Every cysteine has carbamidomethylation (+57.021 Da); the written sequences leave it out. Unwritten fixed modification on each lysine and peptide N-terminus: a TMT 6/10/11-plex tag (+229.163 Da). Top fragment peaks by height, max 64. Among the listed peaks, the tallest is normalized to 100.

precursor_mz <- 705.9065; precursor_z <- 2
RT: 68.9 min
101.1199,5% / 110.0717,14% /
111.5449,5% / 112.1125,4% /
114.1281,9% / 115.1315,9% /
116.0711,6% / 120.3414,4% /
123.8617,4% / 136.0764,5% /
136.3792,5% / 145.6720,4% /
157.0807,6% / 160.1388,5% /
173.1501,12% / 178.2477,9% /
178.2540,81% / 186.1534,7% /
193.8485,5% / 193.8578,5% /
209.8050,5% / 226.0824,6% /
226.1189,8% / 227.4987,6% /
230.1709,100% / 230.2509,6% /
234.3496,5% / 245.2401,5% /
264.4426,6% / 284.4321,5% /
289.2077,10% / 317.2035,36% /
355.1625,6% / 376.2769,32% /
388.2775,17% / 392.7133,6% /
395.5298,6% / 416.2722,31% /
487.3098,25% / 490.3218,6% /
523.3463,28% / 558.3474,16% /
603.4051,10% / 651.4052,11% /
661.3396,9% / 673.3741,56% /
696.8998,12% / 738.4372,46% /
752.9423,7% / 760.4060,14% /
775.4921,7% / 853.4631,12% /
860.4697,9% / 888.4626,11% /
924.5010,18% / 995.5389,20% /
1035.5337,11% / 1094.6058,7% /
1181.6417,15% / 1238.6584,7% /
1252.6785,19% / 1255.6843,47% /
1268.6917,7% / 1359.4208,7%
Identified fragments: 230.17 = intact tag | 289.21 = a1 | 317.20 = b1 | 376.28 = y1 | 388.28 = a2 | 416.27 = b2 | 487.31 = b3 | 523.35 = y2 | 558.35 = b4 | 651.41 = y3 | 673.37 = b5 | 696.90 = precursor-H2O++ | 738.44 = y4 | 760.41 = b6 | 853.46 = y5 | 860.47 = a7 | 888.46 = b7 | 924.50 = y6 | 995.54 = y7 | 1035.53 = b8 | 1094.61 = y8
First choice: SVAADSQFK
Match probability: 99%
Modified residues: only the fixed ones; Molecular formula: C57[13C]8H105N13[15N]2O19; Mass error: +4.5 ppm; Matched intensity: 56%; Cleavages seen: 8 of 8; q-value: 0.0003; Order not shown by the fragments: none

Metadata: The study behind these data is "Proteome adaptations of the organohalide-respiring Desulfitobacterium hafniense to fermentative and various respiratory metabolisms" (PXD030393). The sample originates from Desulfitobacterium hafniense DCB-2. The sample: strain: DCB-2; material: cells; extract: OFF-Gel peptide fraction; fraction: 04. The protease used was trypsin. For these measurements the instrument was Orbitrap Fusion Lumos and fragmentation was done by HCD.